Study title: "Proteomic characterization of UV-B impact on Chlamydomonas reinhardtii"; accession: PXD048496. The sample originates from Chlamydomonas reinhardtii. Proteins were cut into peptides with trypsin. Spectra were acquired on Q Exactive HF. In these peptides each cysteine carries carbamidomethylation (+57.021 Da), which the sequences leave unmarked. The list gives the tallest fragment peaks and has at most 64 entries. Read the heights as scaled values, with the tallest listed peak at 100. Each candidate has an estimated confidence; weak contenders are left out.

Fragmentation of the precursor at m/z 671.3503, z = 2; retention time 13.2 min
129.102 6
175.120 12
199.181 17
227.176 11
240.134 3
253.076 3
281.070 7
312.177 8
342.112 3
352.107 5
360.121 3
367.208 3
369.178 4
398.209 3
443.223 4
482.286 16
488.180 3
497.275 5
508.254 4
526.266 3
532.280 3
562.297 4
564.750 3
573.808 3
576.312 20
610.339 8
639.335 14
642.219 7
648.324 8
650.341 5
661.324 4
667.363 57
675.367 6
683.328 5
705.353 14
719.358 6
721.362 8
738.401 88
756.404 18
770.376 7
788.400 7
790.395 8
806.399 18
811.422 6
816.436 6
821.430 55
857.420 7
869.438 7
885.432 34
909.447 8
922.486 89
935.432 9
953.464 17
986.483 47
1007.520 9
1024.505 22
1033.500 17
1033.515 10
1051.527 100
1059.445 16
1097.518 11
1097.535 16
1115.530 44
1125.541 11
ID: LLETM(+15.99)AGQGLHR
Confidence: confident
Not ruled out: nothing close
Calculated mass: 1340.6871 Da; Precursor mass error: -0.8 ppm; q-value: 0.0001; Residues whose order the peaks leave open: G9-L10
Fragment annotation: {"175.120": "y1", "312.177": "y2", "482.286": "y4", "610.339": "y5", "667.363": "y6", "738.401": "y7", "885.432": "y8", "443.223": "y8 2+", "986.483": "y9", "1115.530": "y10", "227.176": "b2", "650.341": "y6-NH3", "721.362": "y7-NH3", "922.486": "y9-CH4SO", "1051.527": "y10-CH4SO", "1097.518": "y10-H2O", "199.181": "a2"}